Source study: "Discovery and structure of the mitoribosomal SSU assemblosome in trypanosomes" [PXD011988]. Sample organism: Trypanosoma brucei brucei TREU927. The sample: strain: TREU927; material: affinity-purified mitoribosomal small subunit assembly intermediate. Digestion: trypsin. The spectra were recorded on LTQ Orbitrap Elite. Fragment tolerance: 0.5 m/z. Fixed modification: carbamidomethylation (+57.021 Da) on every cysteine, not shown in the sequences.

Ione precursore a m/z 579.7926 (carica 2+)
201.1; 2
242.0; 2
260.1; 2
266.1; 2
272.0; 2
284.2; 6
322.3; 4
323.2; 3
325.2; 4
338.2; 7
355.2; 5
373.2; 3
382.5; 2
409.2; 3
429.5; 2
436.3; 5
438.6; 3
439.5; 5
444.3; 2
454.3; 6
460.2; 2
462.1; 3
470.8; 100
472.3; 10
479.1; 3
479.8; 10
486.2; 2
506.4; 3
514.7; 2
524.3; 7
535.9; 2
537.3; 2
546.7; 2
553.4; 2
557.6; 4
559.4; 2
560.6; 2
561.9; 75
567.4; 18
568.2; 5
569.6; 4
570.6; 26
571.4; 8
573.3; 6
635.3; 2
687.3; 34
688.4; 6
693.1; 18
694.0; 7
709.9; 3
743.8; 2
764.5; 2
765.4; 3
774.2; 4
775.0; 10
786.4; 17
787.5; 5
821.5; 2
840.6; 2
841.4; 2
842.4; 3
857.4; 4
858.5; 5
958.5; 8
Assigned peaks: 201.1 -> b_2, 284.2 -> b_3-H2O, 338.2 -> y_2, 355.2 -> b_4-H2O, 373.2 -> b_4, 409.2 -> y_3, 454.3 -> b_5-H2O, 470.8 -> y_8-H2O++, 472.3 -> b_5, 479.8 -> y_8++, 524.3 -> y_4, 570.6 -> p-H2O++, 635.3 -> b_6, 687.3 -> y_5, 688.4 -> y_5 isotope, 786.4 -> y_6, 787.5 -> y_6 isotope, 821.5 -> b_8, 857.4 -> y_7, 958.5 -> y_8
Assignment: LSTAVYDAYR
Probability: 99%
Other possibilities: none in contention
Modified residues: none
Molecular formula: C52H79N13O17
Calculated monoisotopic mass: 1157.5717 Da
Backbone bonds with an ion: 7 of 9
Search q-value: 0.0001
Taxon: Trypanosoma brucei
Neutral mass: 1157.571 Da
Residues the ladder does not order: L1-S2, Y9-R10